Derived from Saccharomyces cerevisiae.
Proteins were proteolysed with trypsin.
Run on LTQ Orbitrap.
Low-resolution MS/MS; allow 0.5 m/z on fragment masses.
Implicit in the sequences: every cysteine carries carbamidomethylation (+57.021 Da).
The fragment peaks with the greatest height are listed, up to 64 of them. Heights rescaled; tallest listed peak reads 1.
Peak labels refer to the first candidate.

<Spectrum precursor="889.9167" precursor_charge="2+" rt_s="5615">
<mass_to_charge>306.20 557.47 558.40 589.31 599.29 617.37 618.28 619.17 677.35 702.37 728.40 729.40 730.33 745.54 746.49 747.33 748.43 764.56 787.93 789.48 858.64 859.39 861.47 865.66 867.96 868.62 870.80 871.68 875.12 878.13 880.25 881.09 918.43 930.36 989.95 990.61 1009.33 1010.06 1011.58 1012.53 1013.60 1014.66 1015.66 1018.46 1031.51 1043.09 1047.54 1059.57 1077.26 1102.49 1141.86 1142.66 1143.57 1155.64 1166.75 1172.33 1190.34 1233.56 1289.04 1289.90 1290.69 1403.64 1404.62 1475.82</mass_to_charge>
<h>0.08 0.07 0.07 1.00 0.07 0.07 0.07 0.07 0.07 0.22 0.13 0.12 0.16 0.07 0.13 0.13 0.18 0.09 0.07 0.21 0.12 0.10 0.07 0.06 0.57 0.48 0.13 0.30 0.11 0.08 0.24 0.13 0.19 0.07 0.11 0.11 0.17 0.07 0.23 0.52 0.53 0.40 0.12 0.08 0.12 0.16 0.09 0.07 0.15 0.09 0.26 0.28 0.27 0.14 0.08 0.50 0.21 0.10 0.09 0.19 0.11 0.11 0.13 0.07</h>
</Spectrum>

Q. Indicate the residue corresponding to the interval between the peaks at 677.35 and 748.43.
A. Gap: 71.08 | Match: alanine (A) | Residue mass: 71.04

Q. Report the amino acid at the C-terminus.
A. The residue is arginine (R).

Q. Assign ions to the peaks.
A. 306.20 [y2] | 589.31 [y5] | 617.37 [y11 2+] | 677.35 [b7] | 702.37 [y6] | 730.33 [b8-H2O] | 748.43 [b8] | 789.48 [y7] | 861.47 [b9] | 918.43 [y8] | 990.61 [b10] | 1031.51 [y9] | 1059.57 [b11-H2O] | 1102.49 [y10] | 1233.56 [y11] | 1403.64 [y13]

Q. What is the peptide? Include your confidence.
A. SGACAVMALESIPADMR (prob. 98%)